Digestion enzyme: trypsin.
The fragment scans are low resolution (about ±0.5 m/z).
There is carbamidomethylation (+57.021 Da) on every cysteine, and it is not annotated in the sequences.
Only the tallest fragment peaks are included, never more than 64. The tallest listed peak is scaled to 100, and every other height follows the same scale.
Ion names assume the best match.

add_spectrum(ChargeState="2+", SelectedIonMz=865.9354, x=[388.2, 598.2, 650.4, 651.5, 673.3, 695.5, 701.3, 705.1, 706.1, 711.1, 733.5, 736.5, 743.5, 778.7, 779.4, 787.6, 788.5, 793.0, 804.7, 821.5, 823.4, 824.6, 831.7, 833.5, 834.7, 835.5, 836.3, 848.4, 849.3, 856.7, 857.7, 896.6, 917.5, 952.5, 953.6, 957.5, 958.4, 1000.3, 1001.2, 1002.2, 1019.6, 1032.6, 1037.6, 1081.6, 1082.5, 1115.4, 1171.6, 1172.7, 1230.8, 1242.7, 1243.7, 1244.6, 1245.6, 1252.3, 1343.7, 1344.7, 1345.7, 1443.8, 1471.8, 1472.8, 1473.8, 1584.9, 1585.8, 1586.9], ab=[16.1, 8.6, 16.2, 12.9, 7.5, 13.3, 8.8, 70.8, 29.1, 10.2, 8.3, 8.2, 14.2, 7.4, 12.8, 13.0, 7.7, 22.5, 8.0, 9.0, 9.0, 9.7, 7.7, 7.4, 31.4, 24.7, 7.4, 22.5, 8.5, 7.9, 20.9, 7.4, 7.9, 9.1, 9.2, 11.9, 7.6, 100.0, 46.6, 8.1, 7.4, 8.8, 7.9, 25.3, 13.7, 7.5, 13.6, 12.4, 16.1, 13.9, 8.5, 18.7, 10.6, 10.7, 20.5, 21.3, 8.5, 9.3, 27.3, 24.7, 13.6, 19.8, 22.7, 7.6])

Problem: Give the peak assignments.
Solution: 388.2 -> y4; 650.4 -> y6; 779.4 -> y7; 1037.6 -> y9; 711.1 -> y12^2+; 823.4 -> b6; 952.5 -> b7; 1081.6 -> b8; 1244.6 -> b9; 1343.7 -> b10; 1471.8 -> b12; 736.5 -> b12^2+; 1584.9 -> b13; 793.0 -> b13^2+; 1019.6 -> y9-18; 1082.5 -> b8 isotope; 1245.6 -> b9 isotope; 1344.7 -> b10 isotope; 1472.8 -> b12 isotope; 1585.8 -> b13 isotope

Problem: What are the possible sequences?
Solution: YFLNREEEYVGALK
Match confidence: confident, 99%

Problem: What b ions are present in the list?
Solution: b6, b7, b8, b9, b10, b12 and b13.